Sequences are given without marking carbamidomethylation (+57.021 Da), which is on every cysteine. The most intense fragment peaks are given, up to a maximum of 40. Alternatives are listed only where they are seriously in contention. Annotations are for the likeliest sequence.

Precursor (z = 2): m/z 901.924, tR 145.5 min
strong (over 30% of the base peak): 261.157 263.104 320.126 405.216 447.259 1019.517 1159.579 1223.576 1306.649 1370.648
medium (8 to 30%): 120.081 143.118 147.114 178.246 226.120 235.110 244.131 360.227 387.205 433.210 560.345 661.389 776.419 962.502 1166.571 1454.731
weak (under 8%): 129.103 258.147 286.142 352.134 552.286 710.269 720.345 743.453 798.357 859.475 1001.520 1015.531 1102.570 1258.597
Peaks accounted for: 147.114 -> y1, 261.157 -> y2, 360.227 -> y3, 447.259 -> y4, 560.345 -> y5, 661.389 -> y6, 776.419 -> y7, 962.502 -> y8, 1019.517 -> y9, 1223.576 -> y11, 1370.648 -> y12, 263.104 -> b2, 320.126 -> b3, 433.210 -> b4, 129.103 -> y1-18, 244.131 -> y2-17, 1001.520 -> y9-18, 1159.579 -> y11-64, 1306.649 -> y12-64, 235.110 -> a2, 405.216 -> a4, 286.142 -> int(DGI), 352.134 -> int(FGM[Oxidation]), 120.081 -> imm. F
Likeliest peptide: FDGIFGM[Oxidation]GWDTISVNK - secure
Elemental formula: C82H119N19O25S; Monoisotopic mass: 1801.8345 Da; Intensity explained: 81%; Bonds covered: 13 of 15; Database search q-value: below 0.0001; Protein's organism: Caenorhabditis elegans; Precursor neutral mass: 1801.833 Da; Stretches of unproven order: F1-D2, G6-M7

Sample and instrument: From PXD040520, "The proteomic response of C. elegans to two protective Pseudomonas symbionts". The sample derives from Caenorhabditis elegans. Recorded for this sample: material: whole body; genotype: wild type; treatment: Pseudomonas lurida MYb11; time: 12 h post L4 (young adult); medium: peptone-free medium plates. The protease used was trypsin. Tandem mass spectra were obtained on Orbitrap Fusion Lumos by means of HCD fragmentation.